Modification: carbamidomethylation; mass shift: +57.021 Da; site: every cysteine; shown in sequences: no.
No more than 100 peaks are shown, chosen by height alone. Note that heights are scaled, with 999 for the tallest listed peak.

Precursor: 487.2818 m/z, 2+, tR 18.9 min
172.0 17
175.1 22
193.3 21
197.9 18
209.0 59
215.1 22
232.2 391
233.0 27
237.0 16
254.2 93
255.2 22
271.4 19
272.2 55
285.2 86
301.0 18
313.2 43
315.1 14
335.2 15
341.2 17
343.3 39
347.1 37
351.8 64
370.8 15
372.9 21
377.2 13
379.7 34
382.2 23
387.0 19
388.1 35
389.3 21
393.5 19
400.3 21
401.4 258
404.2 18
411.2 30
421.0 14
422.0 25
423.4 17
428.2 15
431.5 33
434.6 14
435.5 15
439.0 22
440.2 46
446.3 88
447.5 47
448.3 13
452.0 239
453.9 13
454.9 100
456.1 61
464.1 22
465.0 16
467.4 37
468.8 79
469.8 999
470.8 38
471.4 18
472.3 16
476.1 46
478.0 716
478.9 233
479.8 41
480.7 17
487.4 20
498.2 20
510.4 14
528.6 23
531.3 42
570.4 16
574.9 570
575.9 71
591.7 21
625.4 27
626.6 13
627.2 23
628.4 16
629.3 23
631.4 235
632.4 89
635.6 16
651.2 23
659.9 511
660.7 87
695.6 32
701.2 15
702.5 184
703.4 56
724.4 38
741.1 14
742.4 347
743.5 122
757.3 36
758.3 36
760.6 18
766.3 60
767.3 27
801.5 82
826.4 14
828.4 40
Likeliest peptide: ATVAGKVDGR (very high)
PTMs: none | Precursor mass error: +14.2 ppm | Bond coverage: 8 of 9 | Order taken from the database: V7-D8
Fragment annotation: y1+ = 175.1 | y2-NH3+ = 215.1 | y2+ = 232.2 | b3-H2O+ = 254.2 | b3+ = 272.2 | b4+ = 343.3 | b5-H2O+ = 382.2 | b5+ = 400.3 | y8++ = 401.4 | y4+ = 446.3 | y9++ = 452.0 | precursor-H2O++ = 478.0 | y6+ = 631.4 | y6+ isotope = 632.4 | y7+ = 702.5 | y7+ isotope = 703.4 | b8-H2O+ = 724.4 | b8+ = 742.4 | b8+ isotope = 743.5 | y8+ = 801.5

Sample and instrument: Sample details: organism: Azotobacter chroococcum; strain: NCIMB 8003; material: cells. Proteins were proteolysed with trypsin. The instrument was Orbitrap Fusion, and the fragmentation method was CID. Fragment tolerance: 0.5 m/z.